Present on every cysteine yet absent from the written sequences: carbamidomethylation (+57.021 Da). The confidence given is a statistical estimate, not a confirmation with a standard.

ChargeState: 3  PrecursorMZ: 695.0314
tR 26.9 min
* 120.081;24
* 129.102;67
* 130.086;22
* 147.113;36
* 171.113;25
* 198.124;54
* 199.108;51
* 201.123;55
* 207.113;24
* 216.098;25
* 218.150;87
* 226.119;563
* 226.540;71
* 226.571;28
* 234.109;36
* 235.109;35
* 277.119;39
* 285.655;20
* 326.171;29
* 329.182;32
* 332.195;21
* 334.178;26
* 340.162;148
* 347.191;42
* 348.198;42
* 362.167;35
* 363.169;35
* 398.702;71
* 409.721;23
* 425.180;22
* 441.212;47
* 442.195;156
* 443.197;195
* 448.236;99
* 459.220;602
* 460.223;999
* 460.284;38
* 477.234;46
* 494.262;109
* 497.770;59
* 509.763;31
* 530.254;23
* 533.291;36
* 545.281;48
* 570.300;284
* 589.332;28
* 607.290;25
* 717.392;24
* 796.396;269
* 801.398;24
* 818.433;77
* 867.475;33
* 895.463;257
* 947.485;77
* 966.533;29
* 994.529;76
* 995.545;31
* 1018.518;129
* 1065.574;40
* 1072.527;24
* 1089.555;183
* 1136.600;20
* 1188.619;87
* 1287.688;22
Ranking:
#1 RGEVQPEVVAAETQEKANK (very strong, 98%)
Modified residues: none
Molecular formula: C87H147N27O32
Bond coverage: 13 of 18
Organism: Fervidobacterium pennivorans
Measured neutral mass: 2082.072 Da
Residues the ladder does not order: R1-Q5, A17-N18
Peak labels: 129.102 y1-H2O, 130.086 y1-NH3, 147.113 y1, 285.655 b5^2+, 326.171 PEV internal, 329.182 EKA internal, 332.195 y3, 334.178 b6^2+, 398.702 b7^2+, 409.721 y7^2+, 448.236 b8^2+, 460.284 y4, 497.770 b9^2+, 509.763 y9^2+, 533.291 b10^2+, 545.281 y10^2+, 570.300 b5, 589.332 y5, 717.392 y6, 796.396 b7, 801.398 y7-NH3, 818.433 y7, 867.475 a8, 895.463 b8, 947.485 y8, 966.533 a9, 994.529 b9, 1018.518 y9, 1065.574 b10, 1072.527 y10-NH3, 1089.555 y10, 1136.600 b11, 1188.619 y11, 1287.688 y12

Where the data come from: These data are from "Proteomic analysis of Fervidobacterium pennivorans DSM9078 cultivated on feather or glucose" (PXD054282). Species of origin: Fervidobacterium pennivorans DSM 9078. The protein sample was treated with trypsin for digestion. Tandem mass spectra were obtained on Orbitrap Exploris 480.